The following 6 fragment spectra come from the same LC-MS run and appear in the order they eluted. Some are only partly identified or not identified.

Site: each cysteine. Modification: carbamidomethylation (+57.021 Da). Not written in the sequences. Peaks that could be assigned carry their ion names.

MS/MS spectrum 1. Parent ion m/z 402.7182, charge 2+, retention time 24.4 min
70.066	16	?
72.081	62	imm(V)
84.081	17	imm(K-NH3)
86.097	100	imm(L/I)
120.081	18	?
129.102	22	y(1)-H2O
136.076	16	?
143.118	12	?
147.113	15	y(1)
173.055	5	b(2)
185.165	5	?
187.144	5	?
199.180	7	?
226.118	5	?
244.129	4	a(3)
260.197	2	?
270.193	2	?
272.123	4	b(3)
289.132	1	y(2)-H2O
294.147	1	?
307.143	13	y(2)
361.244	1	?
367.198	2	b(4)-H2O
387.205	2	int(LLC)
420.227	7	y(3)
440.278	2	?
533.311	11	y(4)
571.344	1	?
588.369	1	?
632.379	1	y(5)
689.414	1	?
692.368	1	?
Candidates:
  DGVLLCK (95%)
Mods: only the fixed ones

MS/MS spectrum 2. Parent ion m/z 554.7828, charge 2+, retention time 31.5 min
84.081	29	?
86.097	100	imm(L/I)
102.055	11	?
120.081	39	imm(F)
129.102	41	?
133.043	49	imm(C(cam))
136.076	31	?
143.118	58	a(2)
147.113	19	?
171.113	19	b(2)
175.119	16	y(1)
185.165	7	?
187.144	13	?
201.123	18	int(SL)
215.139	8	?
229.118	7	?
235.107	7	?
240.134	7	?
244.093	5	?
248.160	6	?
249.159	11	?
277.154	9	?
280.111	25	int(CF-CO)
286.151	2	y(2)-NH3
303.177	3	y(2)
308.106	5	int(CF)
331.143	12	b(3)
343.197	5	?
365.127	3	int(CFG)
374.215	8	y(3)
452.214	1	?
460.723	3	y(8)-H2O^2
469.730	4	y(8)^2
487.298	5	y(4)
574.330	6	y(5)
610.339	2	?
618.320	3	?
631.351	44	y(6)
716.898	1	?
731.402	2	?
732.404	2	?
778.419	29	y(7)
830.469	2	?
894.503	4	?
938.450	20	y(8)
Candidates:
  AVCFGSLAQR (99%)
Mods: only the fixed ones

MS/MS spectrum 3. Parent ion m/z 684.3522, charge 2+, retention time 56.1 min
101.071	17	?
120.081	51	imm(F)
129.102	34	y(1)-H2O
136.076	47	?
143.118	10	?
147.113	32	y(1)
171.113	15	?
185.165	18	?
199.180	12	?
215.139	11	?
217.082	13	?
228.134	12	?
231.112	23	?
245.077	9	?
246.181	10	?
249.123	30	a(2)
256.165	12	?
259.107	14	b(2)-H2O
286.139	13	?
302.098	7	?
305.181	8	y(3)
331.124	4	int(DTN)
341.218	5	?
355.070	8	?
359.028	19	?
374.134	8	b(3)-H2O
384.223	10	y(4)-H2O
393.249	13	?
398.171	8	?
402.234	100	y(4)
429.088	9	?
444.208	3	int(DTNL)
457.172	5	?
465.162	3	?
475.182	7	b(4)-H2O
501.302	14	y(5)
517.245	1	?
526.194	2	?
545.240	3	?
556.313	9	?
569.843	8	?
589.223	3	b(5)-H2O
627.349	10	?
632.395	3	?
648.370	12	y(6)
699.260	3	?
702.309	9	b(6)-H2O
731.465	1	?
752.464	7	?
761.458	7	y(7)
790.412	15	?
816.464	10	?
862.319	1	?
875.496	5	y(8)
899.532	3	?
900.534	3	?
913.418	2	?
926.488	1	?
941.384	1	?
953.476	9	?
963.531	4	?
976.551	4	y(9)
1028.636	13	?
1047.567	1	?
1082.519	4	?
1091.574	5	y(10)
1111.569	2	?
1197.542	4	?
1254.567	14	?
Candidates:
  EFDTNLFVPGTK (90%)
Mods: none

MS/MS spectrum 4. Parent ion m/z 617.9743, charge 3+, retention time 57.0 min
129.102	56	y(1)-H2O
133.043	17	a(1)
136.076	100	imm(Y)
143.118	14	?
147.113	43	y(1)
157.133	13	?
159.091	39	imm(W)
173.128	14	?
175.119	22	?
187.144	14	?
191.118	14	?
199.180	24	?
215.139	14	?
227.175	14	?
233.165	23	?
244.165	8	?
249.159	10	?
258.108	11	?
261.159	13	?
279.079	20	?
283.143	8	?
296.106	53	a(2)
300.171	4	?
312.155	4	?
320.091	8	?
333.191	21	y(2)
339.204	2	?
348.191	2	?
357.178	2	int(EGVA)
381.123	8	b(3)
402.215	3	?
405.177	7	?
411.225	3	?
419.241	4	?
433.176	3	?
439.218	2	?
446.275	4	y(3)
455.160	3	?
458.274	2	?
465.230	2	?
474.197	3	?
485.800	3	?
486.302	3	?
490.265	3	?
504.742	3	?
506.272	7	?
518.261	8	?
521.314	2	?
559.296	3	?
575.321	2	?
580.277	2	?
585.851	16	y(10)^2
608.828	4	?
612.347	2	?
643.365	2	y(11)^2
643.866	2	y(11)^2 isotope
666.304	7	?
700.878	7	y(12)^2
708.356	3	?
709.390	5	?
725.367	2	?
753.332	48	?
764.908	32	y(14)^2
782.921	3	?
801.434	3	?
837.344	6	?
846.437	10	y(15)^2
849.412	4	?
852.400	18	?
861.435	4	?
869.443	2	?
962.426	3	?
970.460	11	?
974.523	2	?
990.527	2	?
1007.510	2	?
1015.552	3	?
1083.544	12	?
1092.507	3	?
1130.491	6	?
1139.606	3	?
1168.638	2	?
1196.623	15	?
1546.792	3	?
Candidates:
  CYGADDVREGVAILWK (98%)
Mods: only the fixed ones

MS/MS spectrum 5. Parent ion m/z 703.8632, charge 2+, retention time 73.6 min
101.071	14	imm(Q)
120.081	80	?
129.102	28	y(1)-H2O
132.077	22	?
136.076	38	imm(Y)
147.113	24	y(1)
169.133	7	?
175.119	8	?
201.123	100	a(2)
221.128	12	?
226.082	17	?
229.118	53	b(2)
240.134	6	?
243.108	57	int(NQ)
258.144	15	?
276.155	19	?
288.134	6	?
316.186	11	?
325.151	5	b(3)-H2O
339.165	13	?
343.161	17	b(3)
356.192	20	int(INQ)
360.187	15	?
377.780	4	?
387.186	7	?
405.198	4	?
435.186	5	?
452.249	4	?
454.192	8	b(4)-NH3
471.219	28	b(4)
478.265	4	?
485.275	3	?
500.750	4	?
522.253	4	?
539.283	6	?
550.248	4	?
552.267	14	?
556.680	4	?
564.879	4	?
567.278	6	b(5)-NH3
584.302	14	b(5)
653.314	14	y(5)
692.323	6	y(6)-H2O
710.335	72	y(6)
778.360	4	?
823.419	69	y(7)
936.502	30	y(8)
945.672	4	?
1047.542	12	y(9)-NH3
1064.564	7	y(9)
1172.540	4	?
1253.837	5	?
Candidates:
  DINQLLGYNQTK (90%)
Mods: none

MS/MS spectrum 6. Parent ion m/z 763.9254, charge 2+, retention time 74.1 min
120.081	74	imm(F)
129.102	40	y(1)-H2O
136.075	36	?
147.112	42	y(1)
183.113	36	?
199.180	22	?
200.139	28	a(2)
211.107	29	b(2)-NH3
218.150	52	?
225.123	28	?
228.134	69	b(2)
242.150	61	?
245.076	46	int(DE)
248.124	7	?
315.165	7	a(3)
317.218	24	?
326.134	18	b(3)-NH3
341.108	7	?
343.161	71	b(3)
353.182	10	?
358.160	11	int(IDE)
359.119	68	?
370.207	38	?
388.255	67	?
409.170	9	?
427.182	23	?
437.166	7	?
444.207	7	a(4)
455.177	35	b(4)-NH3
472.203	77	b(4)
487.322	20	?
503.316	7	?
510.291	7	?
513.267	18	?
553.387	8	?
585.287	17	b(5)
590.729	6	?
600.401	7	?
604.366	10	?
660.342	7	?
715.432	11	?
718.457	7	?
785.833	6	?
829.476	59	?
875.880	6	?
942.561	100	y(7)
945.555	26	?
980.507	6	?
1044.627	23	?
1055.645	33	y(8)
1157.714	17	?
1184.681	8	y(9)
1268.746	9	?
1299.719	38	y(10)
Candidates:
  NIDELNFLKHRK (80%)

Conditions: Peptides were produced with trypsin as the protease. Mass spectrometer: Q Exactive HF.